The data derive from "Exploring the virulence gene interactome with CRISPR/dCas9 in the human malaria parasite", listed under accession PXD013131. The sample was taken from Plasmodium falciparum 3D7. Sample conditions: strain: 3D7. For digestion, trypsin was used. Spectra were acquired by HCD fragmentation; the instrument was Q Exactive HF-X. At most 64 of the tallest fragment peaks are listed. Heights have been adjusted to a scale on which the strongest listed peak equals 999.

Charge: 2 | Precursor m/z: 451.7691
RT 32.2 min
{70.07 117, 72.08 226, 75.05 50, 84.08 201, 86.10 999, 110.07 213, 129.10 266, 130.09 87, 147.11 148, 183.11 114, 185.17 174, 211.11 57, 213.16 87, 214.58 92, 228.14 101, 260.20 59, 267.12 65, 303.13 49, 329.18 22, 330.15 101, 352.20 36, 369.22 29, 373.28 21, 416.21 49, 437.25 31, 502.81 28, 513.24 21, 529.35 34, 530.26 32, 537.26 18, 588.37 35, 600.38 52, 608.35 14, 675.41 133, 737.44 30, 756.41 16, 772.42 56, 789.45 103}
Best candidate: LNSSQILK
Match confidence: 0.99
Mods: none
Precursor mass error: +0.4 ppm
Share of listed intensity explained: 62%
Bonds covered: 6 of 7
Protein: 60S ribosomal protein L7ae/L30e, putative (PF3D7_0419800, Q8I1P0)
Residues: 96-103
Taxon: Plasmodium falciparum
Observed mass: 901.524 Da
Stretches of unproven order: S4-Q5
Annotated peaks: 147.11 = y1, 260.20 = y2, 373.28 = y3, 588.37 = y5, 675.41 = y6, 789.45 = y7, 228.14 = b2, 530.26 = b5, 756.41 = b7, 129.10 = y1-H2O, 130.09 = y1-NH3, 772.42 = y7-NH3, 211.11 = b2-NH3, 513.24 = b5-NH3, 303.13 = SSQ internal, 329.18 = SQI internal, 416.21 = SSQI internal, 84.08 = immonium K-NH3, 86.10 = immonium L/I